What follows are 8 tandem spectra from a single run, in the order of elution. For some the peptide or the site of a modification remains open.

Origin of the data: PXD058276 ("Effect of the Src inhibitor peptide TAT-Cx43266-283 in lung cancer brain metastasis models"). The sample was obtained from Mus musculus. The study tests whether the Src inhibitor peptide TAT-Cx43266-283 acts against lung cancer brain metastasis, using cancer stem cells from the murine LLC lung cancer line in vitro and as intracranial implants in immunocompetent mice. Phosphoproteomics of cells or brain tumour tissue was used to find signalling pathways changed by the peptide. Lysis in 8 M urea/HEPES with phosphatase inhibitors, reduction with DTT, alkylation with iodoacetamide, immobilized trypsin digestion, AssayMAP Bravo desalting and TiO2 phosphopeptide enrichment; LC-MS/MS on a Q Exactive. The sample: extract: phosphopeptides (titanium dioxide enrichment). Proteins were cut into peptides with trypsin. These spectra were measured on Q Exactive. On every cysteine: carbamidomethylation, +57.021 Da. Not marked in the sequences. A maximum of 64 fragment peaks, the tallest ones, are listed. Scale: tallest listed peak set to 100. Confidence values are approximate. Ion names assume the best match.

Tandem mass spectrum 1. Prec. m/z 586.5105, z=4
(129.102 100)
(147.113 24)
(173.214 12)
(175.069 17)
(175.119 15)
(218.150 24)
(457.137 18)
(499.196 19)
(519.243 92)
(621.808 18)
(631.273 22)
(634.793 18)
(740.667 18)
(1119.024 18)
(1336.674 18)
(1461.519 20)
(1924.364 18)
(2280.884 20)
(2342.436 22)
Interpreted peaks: 147.113 y(1) | 218.150 y(2) | 519.243 y(5) | 634.793 b(11)(2+) | 129.102 y(1)-H2O
First choice: KSS(+79.97)SKDSRPSQAAGDNQGDEAK
Conf.: 0.15
Other contenders: KSSSKDS(+79.97)RPSQAAGDNQGDEAK 0.15; KSSS(+79.97)KDSRPSQAAGDNQGDEAK 0.10; KS(+79.97)SSKDSRPSQAAGDNQGDEAK 0.10; anything else 0.50

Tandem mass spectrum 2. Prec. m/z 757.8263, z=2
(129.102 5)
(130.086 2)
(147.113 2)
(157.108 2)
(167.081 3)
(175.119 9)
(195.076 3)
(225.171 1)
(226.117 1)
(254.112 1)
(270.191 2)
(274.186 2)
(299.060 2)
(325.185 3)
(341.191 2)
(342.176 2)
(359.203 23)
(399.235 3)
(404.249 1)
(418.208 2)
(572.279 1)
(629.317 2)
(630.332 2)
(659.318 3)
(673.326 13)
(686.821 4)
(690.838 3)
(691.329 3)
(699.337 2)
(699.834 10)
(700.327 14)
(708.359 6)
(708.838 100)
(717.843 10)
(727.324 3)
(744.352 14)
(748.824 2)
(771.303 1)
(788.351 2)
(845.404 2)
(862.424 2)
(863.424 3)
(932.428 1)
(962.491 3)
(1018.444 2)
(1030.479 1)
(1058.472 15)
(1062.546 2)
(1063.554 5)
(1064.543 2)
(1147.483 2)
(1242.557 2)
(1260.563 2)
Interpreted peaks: 175.119 y(1) | 359.203 y(3) | 771.303 y(7) | 270.191 b(2) | 399.235 b(3) | 629.317 b(5) | 744.352 b(6) | 845.404 b(7) | 932.428 b(8) | 157.108 y(1)-H2O | 341.191 y(3)-H2O | 342.176 y(3)-NH3 | 572.279 y(6)-H3PO4 | 673.326 y(7)-H3PO4 | 788.351 y(8)-H3PO4 | 1018.444 y(10)-H3PO4 | 1147.483 y(11)-H3PO4 | 1260.563 y(12)-H3PO4 | 727.324 b(6)-NH3 | 1058.472 b(10)-H3PO4 | 1242.557 b(12)-H3PO4 | 708.838 parent-H3PO4(2+) | 748.824 parent-H2O(2+)
First choice: RLETEDTSGS(+79.97)PSR
Conf.: 0.98
Formula: C56H96N19O28P | Mass error: -1.9 ppm | Intensity explained: 67% | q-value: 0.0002 | Residues the ladder does not order: R1-L2, T4-E5, G9-S10, P11-S12

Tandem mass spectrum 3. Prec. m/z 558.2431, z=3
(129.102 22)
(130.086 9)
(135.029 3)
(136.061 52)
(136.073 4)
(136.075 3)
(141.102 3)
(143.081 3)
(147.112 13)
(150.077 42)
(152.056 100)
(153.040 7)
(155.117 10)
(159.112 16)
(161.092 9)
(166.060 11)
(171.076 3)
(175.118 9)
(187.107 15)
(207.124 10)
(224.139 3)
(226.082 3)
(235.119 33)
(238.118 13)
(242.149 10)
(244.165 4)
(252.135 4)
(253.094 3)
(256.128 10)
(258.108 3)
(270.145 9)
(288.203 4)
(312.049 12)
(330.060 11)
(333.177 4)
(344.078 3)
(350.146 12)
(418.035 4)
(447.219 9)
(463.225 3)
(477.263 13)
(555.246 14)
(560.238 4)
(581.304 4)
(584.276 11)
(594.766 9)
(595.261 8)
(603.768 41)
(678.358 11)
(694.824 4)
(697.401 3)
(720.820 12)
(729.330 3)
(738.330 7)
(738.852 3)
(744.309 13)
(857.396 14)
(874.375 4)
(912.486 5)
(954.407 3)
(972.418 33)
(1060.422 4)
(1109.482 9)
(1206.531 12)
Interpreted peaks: 147.112 y(1) | 333.177 y(3) | 447.219 y(4) | 584.276 y(5) | 744.309 y(6) | 857.396 y(7) | 972.418 y(8) | 1109.482 y(9) | 555.246 y(9)(2+) | 1206.531 y(10) | 603.768 y(10)(2+) | 187.107 b(2) | 129.102 y(1)-H2O | 130.086 y(1)-NH3 | 954.407 y(8)-H2O | 594.766 y(10)-H2O(2+) | 595.261 y(10)-NH3(2+) | 694.824 y(12)-H3PO4(2+) | 738.330 y(13)-H3PO4(2+) | 256.128 b(3)-H3PO4 | 159.112 a(2) | 350.146 internal-PHD
First choice: VSS(+79.97)IPHDLCHNGEK
Conf.: 0.98
Formula: C66H106N21O26PS | Mass error: -0.1 ppm | Intensity explained: 39% | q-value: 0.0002 | Residues the ladder does not order: V1-S2, S3-I4, G12-E13

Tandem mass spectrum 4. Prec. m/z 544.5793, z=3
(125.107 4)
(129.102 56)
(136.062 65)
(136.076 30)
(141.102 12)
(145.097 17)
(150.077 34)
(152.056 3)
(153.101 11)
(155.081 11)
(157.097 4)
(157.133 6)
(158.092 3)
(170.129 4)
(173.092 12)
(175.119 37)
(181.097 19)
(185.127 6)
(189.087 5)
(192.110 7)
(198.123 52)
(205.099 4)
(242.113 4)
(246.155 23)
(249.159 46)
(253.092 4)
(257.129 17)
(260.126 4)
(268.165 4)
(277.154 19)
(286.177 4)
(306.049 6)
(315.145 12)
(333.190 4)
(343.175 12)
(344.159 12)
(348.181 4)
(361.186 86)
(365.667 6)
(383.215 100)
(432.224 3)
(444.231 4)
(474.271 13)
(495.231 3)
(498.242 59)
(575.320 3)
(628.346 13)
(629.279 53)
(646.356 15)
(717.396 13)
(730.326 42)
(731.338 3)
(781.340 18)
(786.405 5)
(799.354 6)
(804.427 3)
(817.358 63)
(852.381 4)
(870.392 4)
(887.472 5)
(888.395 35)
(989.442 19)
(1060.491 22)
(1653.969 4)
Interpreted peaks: 175.119 y(1) | 246.155 y(2) | 383.215 y(3) | 192.110 y(3)(2+) | 498.242 y(4) | 629.279 y(5) | 315.145 y(5)(2+) | 730.326 y(6) | 365.667 y(6)(2+) | 817.358 y(7) | 888.395 y(8) | 989.442 y(9) | 495.231 y(9)(2+) | 1060.491 y(10) | 158.092 y(1)-NH3 | 799.354 y(7)-H2O | 870.392 y(8)-H2O | 198.123 b(2)-H3PO4 | 361.186 b(3)-H3PO4 | 181.097 b(3)-H3PO4(2+) | 474.271 b(4)-H3PO4 | 646.356 b(6)-H3PO4 | 717.396 b(7)-H3PO4 | 804.427 b(8)-H3PO4 | 145.097 internal-AT-CO | 155.081 internal-AT-H2O | 157.133 internal-LA-CO | 173.092 internal-AT | 185.127 internal-LA | 189.087 internal-ST | 249.159 internal-YL-CO | 253.092 internal-DH | 268.165 internal-LAT-H2O | 277.154 internal-YL | 286.177 internal-LAT | 136.076 imm(Y)
First choice: S(+79.97)KYLATASTMDHAR
Conf.: 0.99
Formula: C65H107N20O25PS | Mass error: -0.8 ppm | Intensity explained: 73% | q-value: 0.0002 | Residues the ladder does not order: S1-L4

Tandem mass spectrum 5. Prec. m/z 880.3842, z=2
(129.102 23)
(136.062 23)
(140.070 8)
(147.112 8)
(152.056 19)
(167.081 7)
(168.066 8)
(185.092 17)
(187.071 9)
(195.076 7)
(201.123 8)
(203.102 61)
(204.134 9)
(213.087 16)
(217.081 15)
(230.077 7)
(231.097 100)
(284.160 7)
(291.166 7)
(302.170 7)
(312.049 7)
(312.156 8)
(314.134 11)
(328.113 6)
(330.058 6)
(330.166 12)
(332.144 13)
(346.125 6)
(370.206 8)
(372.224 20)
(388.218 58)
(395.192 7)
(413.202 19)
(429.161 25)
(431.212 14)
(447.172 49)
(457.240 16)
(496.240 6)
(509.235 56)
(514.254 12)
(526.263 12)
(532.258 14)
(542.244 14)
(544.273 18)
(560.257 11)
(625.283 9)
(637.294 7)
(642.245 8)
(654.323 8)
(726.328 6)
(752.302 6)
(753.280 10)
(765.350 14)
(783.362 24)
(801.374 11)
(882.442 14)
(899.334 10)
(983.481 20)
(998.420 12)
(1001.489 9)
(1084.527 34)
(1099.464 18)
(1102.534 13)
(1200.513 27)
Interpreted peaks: 147.112 y(1) | 204.134 y(2) | 291.166 y(3) | 388.218 y(4) | 642.245 y(6) | 998.420 y(9) | 1099.464 y(10) | 1200.513 y(11) | 231.097 b(2) | 332.144 b(3) | 447.172 b(4) | 560.257 b(5) | 129.102 y(1)-H2O | 370.206 y(4)-H2O | 457.240 y(5)-H3PO4 | 544.273 y(6)-H3PO4 | 752.302 y(7)-H2O | 753.280 y(7)-NH3 | 801.374 y(8)-H3PO4 | 1001.489 y(10)-H3PO4 | 1102.534 y(11)-H3PO4 | 213.087 b(2)-H2O | 314.134 b(3)-H2O | 429.161 b(4)-H2O | 542.244 b(5)-H2O | 203.102 a(2) | 532.258 a(5) | 167.081 internal-PS-H2O | 185.092 internal-PS | 201.123 internal-TV | 217.081 internal-TD | 284.160 internal-TTV-H2O | 302.170 internal-TTV | 312.156 internal-TDI-H2O | 328.113 internal-ETD-H2O | 330.166 internal-TDI | 346.125 internal-ETD | 431.212 internal-TDIT
First choice: TETDITTVEQSS(+79.97)PSGK
Conf.: 0.98
Formula: C68H115N18O34P | Mass error: -1.3 ppm | Intensity explained: 64% | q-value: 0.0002 | Residues the ladder does not order: T1-E2, V8-Q10, S11-S12

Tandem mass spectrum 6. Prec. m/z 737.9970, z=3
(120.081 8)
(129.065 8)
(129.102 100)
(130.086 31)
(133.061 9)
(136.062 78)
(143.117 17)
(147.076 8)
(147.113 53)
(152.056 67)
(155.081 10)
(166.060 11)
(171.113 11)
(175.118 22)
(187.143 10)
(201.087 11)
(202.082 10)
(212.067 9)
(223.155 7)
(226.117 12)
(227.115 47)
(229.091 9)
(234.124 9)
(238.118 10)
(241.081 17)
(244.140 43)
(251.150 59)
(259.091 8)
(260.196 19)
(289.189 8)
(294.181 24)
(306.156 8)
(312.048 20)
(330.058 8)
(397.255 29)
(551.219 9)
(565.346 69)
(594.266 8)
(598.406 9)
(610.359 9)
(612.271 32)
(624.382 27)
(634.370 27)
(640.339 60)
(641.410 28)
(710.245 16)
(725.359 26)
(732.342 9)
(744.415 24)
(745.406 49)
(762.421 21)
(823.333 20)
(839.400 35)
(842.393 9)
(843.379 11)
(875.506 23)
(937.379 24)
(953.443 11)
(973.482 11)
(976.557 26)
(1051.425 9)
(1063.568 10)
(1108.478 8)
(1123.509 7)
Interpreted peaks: 147.113 y(1) | 260.196 y(2) | 397.255 y(3) | 565.346 y(5) | 732.342 y(6) | 973.482 y(8) | 244.140 b(2) | 710.245 b(6) | 823.333 b(7) | 937.379 b(8) | 1051.425 b(9) | 129.102 y(1)-H2O | 130.086 y(1)-NH3 | 634.370 y(6)-H3PO4 | 762.421 y(7)-H3PO4 | 842.393 y(7)-H2O | 843.379 y(7)-NH3 | 875.506 y(8)-H3PO4 | 976.557 y(9)-H3PO4 | 227.115 b(2)-NH3 | 612.271 b(6)-H3PO4 | 725.359 b(7)-H3PO4 | 839.400 b(8)-H3PO4 | 953.443 b(9)-H3PO4 | 202.082 internal-NS | 223.155 internal-HL-CO | 229.091 internal-NN | 251.150 internal-HL | 306.156 internal-PAH
First choice: SRPSS(+79.97)DLNNSTLQS(+79.97)PAHLK
Conf.: 0.55
Other contenders: SRPS(+79.97)SDLNNSTLQS(+79.97)PAHLK 0.45

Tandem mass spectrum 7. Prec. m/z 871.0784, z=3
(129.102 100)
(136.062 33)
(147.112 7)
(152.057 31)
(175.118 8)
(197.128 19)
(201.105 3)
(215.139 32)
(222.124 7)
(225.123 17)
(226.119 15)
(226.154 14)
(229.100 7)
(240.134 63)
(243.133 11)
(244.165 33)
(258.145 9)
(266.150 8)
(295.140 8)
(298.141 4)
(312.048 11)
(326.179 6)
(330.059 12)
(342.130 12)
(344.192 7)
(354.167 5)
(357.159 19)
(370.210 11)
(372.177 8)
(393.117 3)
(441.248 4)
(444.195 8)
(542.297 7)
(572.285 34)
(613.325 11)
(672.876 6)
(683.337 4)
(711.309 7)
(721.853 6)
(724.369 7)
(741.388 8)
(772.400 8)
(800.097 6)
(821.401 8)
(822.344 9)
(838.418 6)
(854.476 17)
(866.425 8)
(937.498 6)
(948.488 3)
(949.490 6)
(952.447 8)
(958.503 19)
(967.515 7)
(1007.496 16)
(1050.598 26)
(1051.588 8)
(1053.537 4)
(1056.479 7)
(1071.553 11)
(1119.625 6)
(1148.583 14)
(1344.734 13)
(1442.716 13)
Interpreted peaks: 147.112 y(1) | 244.165 y(2) | 711.309 y(7) | 952.447 y(9) | 1148.583 y(11) | 1056.479 y(19)(2+) | 243.133 b(2) | 372.177 b(3) | 1071.553 b(9) | 129.102 y(1)-H2O | 226.154 y(2)-H2O | 370.210 y(4)-H3PO4 | 441.248 y(5)-H3PO4 | 542.297 y(6)-H3PO4 | 613.325 y(7)-H3PO4 | 741.388 y(8)-H3PO4 | 822.344 y(8)-NH3 | 854.476 y(9)-H3PO4 | 1050.598 y(11)-H3PO4 | 1442.716 y(14)-H3PO4 | 721.853 y(14)-H3PO4(2+) | 1007.496 y(19)-H3PO4(2+) | 225.123 b(2)-H2O | 354.167 b(3)-H2O | 1053.537 b(9)-H2O | 683.337 b(12)-H3PO4(2+) | 821.401 b(14)-H2O(2+) | 937.498 b(17)-H3PO4(2+) | 215.139 a(2) | 838.418 parent-H3PO4(3+) | 344.192 internal-QSK | 357.159 internal-PMQ | 393.117 internal-PQS(+79.97) | 572.285 internal-PMQSK
First choice: ELEKPMQSKPQS(+79.97)PVIQATAGS(+79.97)PK
Conf.: 0.98
Formula: C106H181N29O41P2S | Mass error: -1.2 ppm | Intensity explained: 58% | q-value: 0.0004 | Residues the ladder does not order: E1-L2, P5-K9, P10-S12, P13-V14, I15-Q16, A17-S21

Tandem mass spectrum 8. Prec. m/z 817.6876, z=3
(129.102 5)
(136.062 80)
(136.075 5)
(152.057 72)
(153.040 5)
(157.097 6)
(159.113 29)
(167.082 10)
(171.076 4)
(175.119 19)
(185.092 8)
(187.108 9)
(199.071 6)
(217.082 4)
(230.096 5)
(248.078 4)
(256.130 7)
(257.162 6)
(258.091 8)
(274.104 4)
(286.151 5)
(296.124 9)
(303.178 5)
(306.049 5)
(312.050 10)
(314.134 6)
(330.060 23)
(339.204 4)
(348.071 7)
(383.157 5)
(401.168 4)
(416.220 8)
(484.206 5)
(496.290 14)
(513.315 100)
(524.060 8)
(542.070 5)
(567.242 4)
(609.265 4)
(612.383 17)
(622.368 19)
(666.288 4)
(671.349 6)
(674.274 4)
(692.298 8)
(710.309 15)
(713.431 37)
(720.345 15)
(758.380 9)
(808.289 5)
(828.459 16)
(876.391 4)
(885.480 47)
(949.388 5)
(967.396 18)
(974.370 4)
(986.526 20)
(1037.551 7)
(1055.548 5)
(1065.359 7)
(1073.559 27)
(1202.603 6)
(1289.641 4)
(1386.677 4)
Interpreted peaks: 175.119 y(1) | 303.178 y(2) | 513.315 y(4) | 257.162 y(4)(2+) | 612.383 y(5) | 713.431 y(6) | 828.459 y(7) | 885.480 y(8) | 986.526 y(9) | 1073.559 y(10) | 1202.603 y(11) | 1289.641 y(12) | 1386.677 y(13) | 187.108 b(2) | 808.289 b(7) | 286.151 y(2)-NH3 | 496.290 y(4)-NH3 | 1055.548 y(10)-H2O | 256.130 b(3)-H3PO4 | 609.265 b(6)-H3PO4 | 710.309 b(7)-H3PO4 | 967.396 b(9)-H3PO4 | 484.206 b(9)-H3PO4(2+) | 159.113 a(2) | 157.097 internal-PS-CO | 167.082 internal-PS-H2O | 185.092 internal-PS | 199.071 internal-ES-H2O | 217.082 internal-ES | 230.096 internal-PC-CO | 258.091 internal-PC | 274.104 internal-TGD | 296.124 internal-PSE-H2O | 314.134 internal-PSE | 339.204 internal-PLQ | 401.168 internal-PSES
First choice: SVS(+79.97)ESHTPCPSESTGDTVPLQR
Conf.: 0.45
Other contenders: SVSES(+79.97)HTPCPSESTGDTVPLQR 0.30; SVSESHT(+79.97)PCPSESTGDTVPLQR 0.20